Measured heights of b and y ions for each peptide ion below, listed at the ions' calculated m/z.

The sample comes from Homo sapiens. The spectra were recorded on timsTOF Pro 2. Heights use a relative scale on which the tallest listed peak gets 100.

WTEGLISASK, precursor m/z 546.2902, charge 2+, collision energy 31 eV
- 234.14;100 = y2
- 288.13;55 = b2
- 392.21;60 = y4
- 505.30;50 = y5
- 618.38;19 = y6
- 675.40;41 = y7
- 700.37;30 = b6
- 804.45;55 = y8
- 905.49;38 = y9

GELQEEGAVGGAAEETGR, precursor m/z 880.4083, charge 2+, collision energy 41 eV
- 300.16;64 = b3
- 333.19;6 = y3
- 428.21;100 = b4
- 462.23;58 = y4
- 557.26;13 = b5
- 662.31;69 = y6
- 686.30;91 = b6
- 790.37;26 = y8
- 847.39;52 = y9
- 946.46;36 = y10
- 1017.50;45 = y11
- 1074.52;49 = y12
- 1203.56;41 = y13

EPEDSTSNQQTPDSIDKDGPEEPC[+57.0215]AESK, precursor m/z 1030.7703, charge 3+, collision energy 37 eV
- 673.80;66 = y12 2+
- 691.31;88 = y6
- 731.31;100 = y13 2+
- 787.85;75 = y14 2+
- 937.41;40 = y17 2+
- 988.39;80 = b9
- 994.42;61 = b18 2+
- 1046.45;48 = y9
- 1051.96;54 = y19 2+
- 1103.47;36 = y10
- 1216.53;41 = y22 2+
- 1346.59;42 = y12

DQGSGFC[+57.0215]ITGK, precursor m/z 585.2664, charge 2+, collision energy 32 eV
- 418.27;100 = y4
- 578.30;54 = y5
- 725.37;40 = y6
- 782.39;28 = y7
- 869.42;37 = y8
- 926.44;74 = y9

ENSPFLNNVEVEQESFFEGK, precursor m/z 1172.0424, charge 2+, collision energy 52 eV
- 331.12;96 = b3
- 333.18;100 = y3
- 480.25;39 = y4
- 575.25;88 = b5
- 627.31;49 = y5
- 688.33;46 = b6
- 714.35;48 = y6
- 802.37;31 = b7
- 843.39;67 = y7
- 916.42;47 = b8
- 1100.49;49 = y9
- 1199.56;70 = y10
- 1243.60;34 = b11
- 1328.60;33 = y11
- 1655.75;29 = y14

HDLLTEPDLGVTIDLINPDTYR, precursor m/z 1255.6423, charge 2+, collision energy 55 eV
- 439.23;66 = y3
- 479.26;100 = b4
- 580.31;23 = b5
- 709.35;48 = b6
- 921.43;28 = b8
- 1034.52;42 = b9

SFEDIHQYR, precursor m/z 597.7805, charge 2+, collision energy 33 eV
- 235.11;39 = b2
- 338.18;50 = y2
- 364.15;41 = b3
- 466.24;40 = y3
- 479.18;41 = b4
- 603.30;100 = y4
- 716.38;36 = y5
- 831.41;42 = y6
- 857.38;4 = b7
- 960.45;78 = y7
- 1020.44;24 = b8

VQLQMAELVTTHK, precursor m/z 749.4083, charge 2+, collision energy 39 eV
- 284.17;75 = y2
- 385.22;100 = y3
- 486.27;69 = y4
- 600.32;66 = b5
- 671.35;44 = b6
- 698.42;48 = y6
- 800.40;56 = b7
- 827.46;83 = y7
- 898.50;41 = y8
- 1029.54;80 = y9
- 1157.60;49 = y10
- 1270.68;36 = y11